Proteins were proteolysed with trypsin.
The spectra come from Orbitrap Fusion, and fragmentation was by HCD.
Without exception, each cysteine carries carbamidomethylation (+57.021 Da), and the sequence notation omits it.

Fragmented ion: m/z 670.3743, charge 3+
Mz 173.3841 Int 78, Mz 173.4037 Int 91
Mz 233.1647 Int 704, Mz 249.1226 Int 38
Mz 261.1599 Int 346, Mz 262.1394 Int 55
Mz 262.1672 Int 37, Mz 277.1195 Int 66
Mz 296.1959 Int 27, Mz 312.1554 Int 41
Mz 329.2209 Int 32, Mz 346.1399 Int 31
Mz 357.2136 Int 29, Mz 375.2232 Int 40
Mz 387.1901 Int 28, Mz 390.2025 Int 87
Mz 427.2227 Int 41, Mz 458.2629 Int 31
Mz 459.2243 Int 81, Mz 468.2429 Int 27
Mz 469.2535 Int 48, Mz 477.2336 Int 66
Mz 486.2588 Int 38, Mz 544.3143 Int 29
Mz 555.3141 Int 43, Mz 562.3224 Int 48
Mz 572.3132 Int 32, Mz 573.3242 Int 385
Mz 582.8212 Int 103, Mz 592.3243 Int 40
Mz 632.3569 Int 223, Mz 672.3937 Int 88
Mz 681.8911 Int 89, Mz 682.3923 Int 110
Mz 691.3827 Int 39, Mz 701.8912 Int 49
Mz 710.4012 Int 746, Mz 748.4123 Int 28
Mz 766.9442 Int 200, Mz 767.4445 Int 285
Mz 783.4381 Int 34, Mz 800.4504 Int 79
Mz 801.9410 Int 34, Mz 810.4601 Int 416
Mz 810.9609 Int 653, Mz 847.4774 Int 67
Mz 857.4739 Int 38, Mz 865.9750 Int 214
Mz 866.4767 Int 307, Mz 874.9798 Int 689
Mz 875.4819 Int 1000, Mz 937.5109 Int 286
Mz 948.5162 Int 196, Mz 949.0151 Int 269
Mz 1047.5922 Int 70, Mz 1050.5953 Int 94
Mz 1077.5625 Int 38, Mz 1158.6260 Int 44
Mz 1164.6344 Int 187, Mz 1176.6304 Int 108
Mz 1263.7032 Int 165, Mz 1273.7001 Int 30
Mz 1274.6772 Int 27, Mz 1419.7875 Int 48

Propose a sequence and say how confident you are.
LFESLGVVNIHQVPTLDK
Certainty: 99%

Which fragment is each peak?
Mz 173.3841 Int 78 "unknown", Mz 173.4037 Int 91 "unknown"
Mz 233.1647 Int 704 "a2", Mz 249.1226 Int 38 "int. FE-CO"
Mz 261.1599 Int 346 "b2", Mz 262.1394 Int 55 "y2"
Mz 262.1672 Int 37 "unknown", Mz 277.1195 Int 66 "int. FE"
Mz 296.1959 Int 27 "unknown", Mz 312.1554 Int 41 "unknown"
Mz 329.2209 Int 32 "unknown", Mz 346.1399 Int 31 "unknown"
Mz 357.2136 Int 29 "y3-H2O", Mz 375.2232 Int 40 "y3"
Mz 387.1901 Int 28 "int. ESLG", Mz 390.2025 Int 87 "b3"
Mz 427.2227 Int 41 "unknown", Mz 458.2629 Int 31 "y4-H2O"
Mz 459.2243 Int 81 "b4-H2O", Mz 468.2429 Int 27 "unknown"
Mz 469.2535 Int 48 "y8(2+)", Mz 477.2336 Int 66 "b4"
Mz 486.2588 Int 38 "unknown", Mz 544.3143 Int 29 "unknown"
Mz 555.3141 Int 43 "y5-H2O", Mz 562.3224 Int 48 "unknown"
Mz 572.3132 Int 32 "b5-H2O", Mz 573.3242 Int 385 "y5"
Mz 582.8212 Int 103 "y10(2+)", Mz 592.3243 Int 40 "unknown"
Mz 632.3569 Int 223 "y11(2+)", Mz 672.3937 Int 88 "y6"
Mz 681.8911 Int 89 "y12(2+)", Mz 682.3923 Int 110 "y12(2+) isotope"
Mz 691.3827 Int 39 "unknown", Mz 701.8912 Int 49 "y13-NH3(2+)"
Mz 710.4012 Int 746 "y13(2+)", Mz 748.4123 Int 28 "unknown"
Mz 766.9442 Int 200 "y14(2+)", Mz 767.4445 Int 285 "y14(2+) isotope"
Mz 783.4381 Int 34 "unknown", Mz 800.4504 Int 79 "y7"
Mz 801.9410 Int 34 "y15-NH3(2+)", Mz 810.4601 Int 416 "y15(2+)"
Mz 810.9609 Int 653 "y15(2+) isotope", Mz 847.4774 Int 67 "unknown"
Mz 857.4739 Int 38 "unknown", Mz 865.9750 Int 214 "b16-NH3(2+)"
Mz 866.4767 Int 307 "b16-NH3(2+) isotope", Mz 874.9798 Int 689 "y16(2+)"
Mz 875.4819 Int 1000 "y16(2+) isotope", Mz 937.5109 Int 286 "y8"
Mz 948.5162 Int 196 "y17(2+)", Mz 949.0151 Int 269 "y17(2+) isotope"
Mz 1047.5922 Int 70 "unknown", Mz 1050.5953 Int 94 "y9"
Mz 1077.5625 Int 38 "unknown", Mz 1158.6260 Int 44 "unknown"
Mz 1164.6344 Int 187 "y10", Mz 1176.6304 Int 108 "unknown"
Mz 1263.7032 Int 165 "y11", Mz 1273.7001 Int 30 "unknown"
Mz 1274.6772 Int 27 "unknown", Mz 1419.7875 Int 48 "y13"

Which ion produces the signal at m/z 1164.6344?
The peak at m/z 1164.6344 is assigned to y10, which represents the last 10 residues (NIHQVPTLDK), charge 1+.